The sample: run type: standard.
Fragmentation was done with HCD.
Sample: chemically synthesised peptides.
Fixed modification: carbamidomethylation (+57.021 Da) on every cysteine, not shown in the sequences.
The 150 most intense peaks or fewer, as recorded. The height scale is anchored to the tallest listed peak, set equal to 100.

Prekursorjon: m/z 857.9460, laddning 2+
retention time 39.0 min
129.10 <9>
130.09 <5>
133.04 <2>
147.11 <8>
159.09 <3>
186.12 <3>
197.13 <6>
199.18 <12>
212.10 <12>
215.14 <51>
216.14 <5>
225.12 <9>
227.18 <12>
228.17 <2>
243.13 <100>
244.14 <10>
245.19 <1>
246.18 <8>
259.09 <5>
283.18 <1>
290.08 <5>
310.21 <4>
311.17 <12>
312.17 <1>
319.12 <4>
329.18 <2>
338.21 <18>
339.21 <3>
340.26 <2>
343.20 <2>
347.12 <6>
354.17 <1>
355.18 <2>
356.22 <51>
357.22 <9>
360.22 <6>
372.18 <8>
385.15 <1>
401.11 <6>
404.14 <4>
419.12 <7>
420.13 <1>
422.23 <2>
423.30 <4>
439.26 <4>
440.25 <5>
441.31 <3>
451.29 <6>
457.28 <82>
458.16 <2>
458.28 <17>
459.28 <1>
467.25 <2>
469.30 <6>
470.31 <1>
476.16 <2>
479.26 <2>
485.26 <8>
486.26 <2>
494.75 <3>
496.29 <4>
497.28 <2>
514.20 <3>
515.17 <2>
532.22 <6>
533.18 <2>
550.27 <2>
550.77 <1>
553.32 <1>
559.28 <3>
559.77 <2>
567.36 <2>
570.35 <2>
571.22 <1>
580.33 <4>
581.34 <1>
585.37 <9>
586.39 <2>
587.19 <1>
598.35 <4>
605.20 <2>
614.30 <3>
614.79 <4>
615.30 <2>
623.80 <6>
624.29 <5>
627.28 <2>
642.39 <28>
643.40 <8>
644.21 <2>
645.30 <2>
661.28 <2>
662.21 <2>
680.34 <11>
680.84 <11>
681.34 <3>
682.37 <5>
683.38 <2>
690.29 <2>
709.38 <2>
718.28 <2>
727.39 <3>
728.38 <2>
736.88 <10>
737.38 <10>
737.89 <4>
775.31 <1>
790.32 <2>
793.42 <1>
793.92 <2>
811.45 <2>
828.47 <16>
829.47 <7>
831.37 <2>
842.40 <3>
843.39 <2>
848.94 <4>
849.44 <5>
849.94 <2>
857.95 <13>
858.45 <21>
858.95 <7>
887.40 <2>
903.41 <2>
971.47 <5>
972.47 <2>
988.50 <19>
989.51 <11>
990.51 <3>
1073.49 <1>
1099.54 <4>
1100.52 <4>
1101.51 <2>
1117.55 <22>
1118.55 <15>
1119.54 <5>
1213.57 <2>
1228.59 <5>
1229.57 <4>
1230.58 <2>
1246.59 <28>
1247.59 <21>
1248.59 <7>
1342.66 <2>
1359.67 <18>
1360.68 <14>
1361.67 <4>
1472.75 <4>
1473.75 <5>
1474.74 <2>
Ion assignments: y1 +K (147.11), y2 +V (246.18), y3 +N (360.22), y4 +P (457.28), y5 +K (585.37), y6 +G (642.39), y7 +W (828.47), y8 +C (988.50), y8++ (494.75), y9 +E (1117.55), y9++ (559.28), y10 +E (1246.59), y10++ (623.80), y11 +L (1359.67), y11++ (680.34), y12 +L (1472.75), y12++ (736.88), y13++ +L (793.42), b2 +EL (243.13), b3 +L (356.22), b4 +L (469.30), b5 +E (598.35), b6 +E (727.39), b8 +CW (1073.49), y1-H2O (129.10), y1-NH3 (130.09), y3-NH3 (343.20), y4-H2O (439.26), y4-NH3 (440.25), y7-NH3 (811.45), y8-NH3 (971.47), y9-H2O (1099.54), y9-NH3 (1100.52), y9-H2O++ (550.27), y10-H2O (1228.59), y10-NH3 (1229.57), y10-H2O++ (614.79), b2-H2O (225.12), b3-H2O (338.21), b4-H2O (451.29), b5-H2O (580.33), b6-H2O (709.38), a2 (215.14), a4 (441.31), a5 (570.35), p-H2O++ (848.94), p++ (857.95), int(GK) (186.12), int(LL-CO) (199.18), int(PN) (212.10), int(LL) (227.18), int(EE) (259.09), int(GKP) (283.18), int(EC) (290.08), int(PNV) (311.17), int(CW-CO) (319.12), int(LLL) (340.26), int(CW) (347.12), int(LEE-H2O) (354.17), int(LEE) (372.18), int(EEC-H2O) (401.11), int(CWG) (404.14), int(EEC) (419.12), int(ECW) (476.16), int(LLEE) (485.26), int(ECWG) (533.18), int(EECW) (605.20), immonium C(cam) (133.04), immonium W (159.09), a2 13C (216.14), b2 13C (244.14), int(PNV) 13C (312.17), b3-H2O 13C (339.21), b3 13C (357.22), int(EEC) 13C (420.13), y4 13C (458.28), y4 13C2 (459.28), b4 13C (470.31), int(LLEE) 13C (486.26), y9-H2O++ 13C (550.77), y9++ 13C (559.77), b5-H2O 13C (581.34), y10-H2O++ 13C (615.30), y10++ 13C (624.29), y6 13C (643.40), y11++ 13C (680.84), y11++ 13C2 (681.34), y12++ 13C (737.38), y12++ 13C2 (737.89), y13++ 13C (793.92), y7 13C (829.47), p-H2O++ 13C (849.44), p-H2O++ 13C2 (849.94), p++ 13C (858.45), p++ 13C2 (858.95), y8-NH3 13C (972.47), y8 13C (989.51), y8 13C2 (990.51), y9 13C (1118.55), y9 13C2 (1119.54), y10 13C (1247.59), y10 13C2 (1248.59), y11 13C (1360.68), y11 13C2 (1361.67), y12 13C (1473.75), y12 13C2 (1474.74)
Assignment: ELLLEECWGKPNVK
Match probability: 99%
Formula: C77H123N19O23S
Calculated mass: 1713.8760 Da
Mass error: +0.8 ppm
Bonds covered: 13 of 13
Order not fixed by the main ion series: none